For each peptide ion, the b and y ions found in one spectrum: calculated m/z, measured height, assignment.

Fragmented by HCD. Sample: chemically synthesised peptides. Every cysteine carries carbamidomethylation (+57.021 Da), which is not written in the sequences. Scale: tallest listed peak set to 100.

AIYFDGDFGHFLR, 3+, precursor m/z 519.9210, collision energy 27
175.119	6	y1
185.128	23	b2
286.669	1	y4^2
288.203	5	y2
315.180	1	y5^2
348.192	5	b3
388.714	8	y6^2
435.271	9	y3
446.227	1	y7^2
474.738	20	y8^2
495.260	1	b4
532.251	53	y9^2
572.330	6	y4
605.786	65	y10^2
629.352	16	y5
687.317	100	y11^2
743.859	1	y12^2
776.420	14	y6
891.447	4	y7
948.469	11	y8
1063.496	25	y9
1210.564	3	y10

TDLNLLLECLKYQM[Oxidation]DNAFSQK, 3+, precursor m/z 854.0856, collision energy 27
147.113	5	y1
217.082	40	b2
275.171	6	y2
330.166	19	b3
362.203	19	y3
444.209	38	b4
478.711	1	y8^2
509.272	8	y4
542.740	2	y9^2
557.293	41	b5
580.309	6	y5
624.272	2	y10^2
670.377	18	b6
688.319	13	y11^2
694.352	11	y6
744.861	8	y12^2
783.461	5	b7
809.379	8	y7
824.877	27	y13^2
889.398	52	y14^2
912.504	2	b8
945.940	100	y15^2
956.414	10	y8
1002.482	92	y16^2
1059.024	28	y17^2
1116.045	27	y18^2
1172.587	10	y19^2
1247.536	15	y10
1375.631	3	y11

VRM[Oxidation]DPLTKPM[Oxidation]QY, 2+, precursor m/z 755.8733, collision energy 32
256.177	6	b2
310.140	23	y2
457.175	12	y3
518.239	93	b4
527.789	5	b9^2
554.228	100	y4
665.336	9	b11^2
682.323	16	y5
728.376	22	b6
829.424	22	b7
957.519	66	b8
993.507	37	y8

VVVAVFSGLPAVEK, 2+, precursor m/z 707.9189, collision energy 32
147.113	59	y1
199.144	96	b2
276.155	12	y2
298.213	69	b3
369.250	97	b4
375.224	13	y3
543.314	100	y5
656.398	17	y6
713.419	36	y7
800.451	61	y8
947.520	93	y9
1046.588	38	y10
1117.625	48	y11
1216.694	22	y12